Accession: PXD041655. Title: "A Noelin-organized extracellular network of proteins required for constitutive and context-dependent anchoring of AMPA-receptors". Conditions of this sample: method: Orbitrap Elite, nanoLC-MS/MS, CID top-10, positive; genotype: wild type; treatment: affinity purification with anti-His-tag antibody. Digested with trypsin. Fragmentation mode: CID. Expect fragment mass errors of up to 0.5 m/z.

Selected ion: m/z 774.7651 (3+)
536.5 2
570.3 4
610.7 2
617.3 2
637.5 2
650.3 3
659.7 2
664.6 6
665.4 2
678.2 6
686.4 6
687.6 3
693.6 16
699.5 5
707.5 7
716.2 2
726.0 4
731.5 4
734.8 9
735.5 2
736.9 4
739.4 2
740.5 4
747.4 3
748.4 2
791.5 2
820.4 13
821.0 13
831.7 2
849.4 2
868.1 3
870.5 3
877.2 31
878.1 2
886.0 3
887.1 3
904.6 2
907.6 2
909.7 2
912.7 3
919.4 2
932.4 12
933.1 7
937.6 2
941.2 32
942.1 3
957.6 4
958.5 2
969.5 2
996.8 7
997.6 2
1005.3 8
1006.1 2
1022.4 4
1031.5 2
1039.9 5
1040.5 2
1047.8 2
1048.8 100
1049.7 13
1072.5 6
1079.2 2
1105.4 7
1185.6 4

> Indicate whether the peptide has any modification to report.
No, none.

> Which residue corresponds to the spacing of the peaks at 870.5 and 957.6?
Here the gap is 87.1, a match for serine (S) with its residue mass of 87.0.

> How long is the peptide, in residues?
21 residues.

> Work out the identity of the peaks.
y6: 686.4
y8: 870.5
y9: 957.6
y10: 1072.5
y11: 1185.6
y13 2+: 707.5
y15 2+: 820.4
y16 2+: 877.2
y17 2+: 941.2
y19 2+: 1048.8
b5: 570.3
b8: 909.7
y7-H2O: 739.4
y19-H2O 3+: 693.6
b6-H2O: 665.4
y17-H2O 2+ or y17-NH3 2+: 932.4
y6 13C: 687.6
y9 13C: 958.5

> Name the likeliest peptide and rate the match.
LLSQQLLLDIIDSLASHISDK [near certain]

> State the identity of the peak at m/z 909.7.
m/z 909.7 is identified as b8, representing the first 8 residues (LLSQQLLL), charge 1+.

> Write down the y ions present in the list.
y6, y8, y9, y10, y11, y13, y15, y16, y17 and y19.

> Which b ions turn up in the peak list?
b5 and b8.